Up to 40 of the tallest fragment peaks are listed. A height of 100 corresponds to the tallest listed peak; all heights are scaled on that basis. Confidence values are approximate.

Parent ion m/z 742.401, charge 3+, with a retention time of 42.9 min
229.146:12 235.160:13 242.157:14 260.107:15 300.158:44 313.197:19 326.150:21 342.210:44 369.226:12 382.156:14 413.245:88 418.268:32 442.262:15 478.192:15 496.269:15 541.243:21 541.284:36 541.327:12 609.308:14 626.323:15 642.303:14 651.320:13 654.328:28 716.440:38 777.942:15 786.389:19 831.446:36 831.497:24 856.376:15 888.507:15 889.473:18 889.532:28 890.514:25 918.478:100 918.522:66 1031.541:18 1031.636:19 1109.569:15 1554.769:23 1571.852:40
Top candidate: LIDALQPGGNTNISDGLQTGLK - 0.90
Mods: none
Backbone bonds with an ion: 8 of 21
Stretches of unproven order: L1-D3, L5-Q6, P7-N12, G16-Q18, T19-K22
Peak annotations:
  300.158 int. IDA
  326.150 int. PGGN
  342.210 b3
  413.245 b4
  418.268 y4
  541.243 int. PGGNTN
  716.440 y7
  786.389 y16^2
  831.446 y8
  918.478 y9
  1031.541 y10
  1554.769 y16-NH3
  1571.852 y16

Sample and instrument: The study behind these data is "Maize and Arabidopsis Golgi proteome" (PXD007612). Organisms in this study: Arabidopsis thaliana and Zea mays. The study compares the proteomes of ER and Golgi membranes isolated by flotation centrifugation from etiolated maize coleoptiles and young Arabidopsis leaves, focusing on cell wall synthesis enzymes. Maize Golgi membranes were further separated by free-flow electrophoresis into fractions to examine how the proteins are distributed across them. The proteins were cleaved with trypsin. Instrument of acquisition: TripleTOF 5600.